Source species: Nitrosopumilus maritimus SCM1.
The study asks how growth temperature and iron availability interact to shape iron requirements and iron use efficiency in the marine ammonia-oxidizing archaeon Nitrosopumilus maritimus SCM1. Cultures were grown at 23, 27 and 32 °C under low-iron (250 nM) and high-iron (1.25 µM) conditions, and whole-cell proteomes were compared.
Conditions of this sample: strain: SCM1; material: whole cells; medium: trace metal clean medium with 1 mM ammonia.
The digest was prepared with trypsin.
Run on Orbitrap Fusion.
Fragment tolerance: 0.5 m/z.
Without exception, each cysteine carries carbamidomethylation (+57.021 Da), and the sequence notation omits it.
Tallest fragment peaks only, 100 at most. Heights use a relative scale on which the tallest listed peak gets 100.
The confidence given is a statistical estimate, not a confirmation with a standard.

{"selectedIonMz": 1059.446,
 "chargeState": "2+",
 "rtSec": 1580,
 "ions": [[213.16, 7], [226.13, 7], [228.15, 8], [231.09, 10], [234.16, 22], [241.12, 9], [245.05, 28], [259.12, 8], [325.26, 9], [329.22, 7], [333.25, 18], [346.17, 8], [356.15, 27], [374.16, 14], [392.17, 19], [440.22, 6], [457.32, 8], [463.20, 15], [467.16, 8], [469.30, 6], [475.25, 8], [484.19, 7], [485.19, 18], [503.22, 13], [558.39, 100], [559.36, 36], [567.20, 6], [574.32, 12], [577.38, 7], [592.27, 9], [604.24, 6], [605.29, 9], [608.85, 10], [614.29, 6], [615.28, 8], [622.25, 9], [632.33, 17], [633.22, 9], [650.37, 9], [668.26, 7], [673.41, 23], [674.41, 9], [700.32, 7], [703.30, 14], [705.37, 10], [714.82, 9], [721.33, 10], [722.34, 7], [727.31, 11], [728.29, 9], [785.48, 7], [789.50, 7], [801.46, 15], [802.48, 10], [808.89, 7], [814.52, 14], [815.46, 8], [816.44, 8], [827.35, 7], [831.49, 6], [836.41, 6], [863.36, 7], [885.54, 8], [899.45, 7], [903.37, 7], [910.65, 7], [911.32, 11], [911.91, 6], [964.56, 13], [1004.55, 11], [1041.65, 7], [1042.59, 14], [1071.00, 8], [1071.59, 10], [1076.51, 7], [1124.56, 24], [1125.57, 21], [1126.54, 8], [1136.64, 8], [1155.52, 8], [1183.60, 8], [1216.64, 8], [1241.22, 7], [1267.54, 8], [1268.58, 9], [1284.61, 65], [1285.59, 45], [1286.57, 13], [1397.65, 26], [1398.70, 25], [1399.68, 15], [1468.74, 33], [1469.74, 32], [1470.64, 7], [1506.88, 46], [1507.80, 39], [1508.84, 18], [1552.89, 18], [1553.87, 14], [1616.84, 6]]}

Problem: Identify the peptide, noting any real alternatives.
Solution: EEDEFALCCYQDPQVSK
Conf.: high, 99%

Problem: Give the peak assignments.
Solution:
y5 558.39
y10 1284.61
y10 iso1 1285.59
y5 iso1 559.36
y12 1468.74
y12 iso1 1469.74
b3-H2O 356.15
y11 1397.65
y11 iso1 1398.70
y9 1124.56
y6 673.41
y2 234.16
y9 iso1 1125.57
b4-H2O 485.19
y3 333.25
b5-H2O 632.33
y7 801.46
b3 374.16
b6-H2O 703.30
y8 964.56
b4 503.22
b6 721.33
y7 iso1 802.48
a2 231.09
b5 650.37
a5 622.25
y6 iso1 674.41
b2-H2O 241.12
b5-H2O iso1 633.22
b7-H2O 816.44
b2 259.12
y10-NH3 1267.54
a3 346.17
a4 475.25

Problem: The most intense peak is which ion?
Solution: The peak at m/z 558.39 is y5: the last 5 residues (PQVSK), charge 1+.